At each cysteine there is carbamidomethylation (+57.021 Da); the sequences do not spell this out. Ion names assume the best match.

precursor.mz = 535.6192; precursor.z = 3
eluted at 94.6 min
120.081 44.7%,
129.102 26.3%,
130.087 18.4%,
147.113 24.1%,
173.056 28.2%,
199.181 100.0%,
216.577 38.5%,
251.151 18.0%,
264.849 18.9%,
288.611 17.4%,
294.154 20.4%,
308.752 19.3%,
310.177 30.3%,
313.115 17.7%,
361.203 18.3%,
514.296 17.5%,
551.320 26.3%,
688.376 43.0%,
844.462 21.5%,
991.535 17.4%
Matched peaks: 199.181 (a2), 120.081 (Imm-F), 688.376 (y5), 310.177 (y2), 173.056 (internal GD), 129.102 (y1-H2O), 551.320 (y4), 147.113 (y1), 844.462 (y7), 294.154 (internal GVH), 130.087 (y1-NH3), 251.151 (internal HL), 991.535 (y8)
Top candidate: LLGDGSAFGVHLQYK
Est. probability: 0.90
Formula: C74H113N19O21 | Theoretical neutral mass: 1603.8358 Da | Explained intensity: 74% | Cleavages seen: 6 of 14 | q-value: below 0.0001 | Taxon: Proteus mirabilis | Neutral mass: 1603.836 Da | Residues the ladder does not order: L1-A7, G9-V10, L12-Q13

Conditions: Organisms in this study: Candida albicans and Proteus mirabilis HI4320. Experimental condition: strain: HI4320; medium: KBM cell culture medium; treatment: none (unconditioned medium); time: 5 h. Digested with trypsin. Spectra were acquired on Q Exactive HF.